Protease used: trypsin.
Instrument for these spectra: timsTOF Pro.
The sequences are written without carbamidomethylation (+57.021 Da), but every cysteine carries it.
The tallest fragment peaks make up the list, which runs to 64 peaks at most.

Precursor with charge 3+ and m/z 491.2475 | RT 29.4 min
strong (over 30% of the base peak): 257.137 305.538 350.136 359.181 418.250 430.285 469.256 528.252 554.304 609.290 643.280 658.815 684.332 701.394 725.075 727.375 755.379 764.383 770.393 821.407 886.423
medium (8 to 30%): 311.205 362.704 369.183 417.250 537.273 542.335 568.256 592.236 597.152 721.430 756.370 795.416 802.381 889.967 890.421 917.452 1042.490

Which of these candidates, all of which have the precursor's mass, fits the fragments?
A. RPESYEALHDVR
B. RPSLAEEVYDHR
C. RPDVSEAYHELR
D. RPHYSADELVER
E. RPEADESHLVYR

C; RPDVSEAYHELR.

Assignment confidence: 99%
Fragment matches: y5^2 = 359.181, b3 = 369.183, y3 = 417.250, b9^2 = 528.252, b5-H2O = 537.273, y4 = 554.304, b6 = 684.332, a7 = 727.375, b7 = 755.379, y6-H2O = 770.393, y7 = 917.452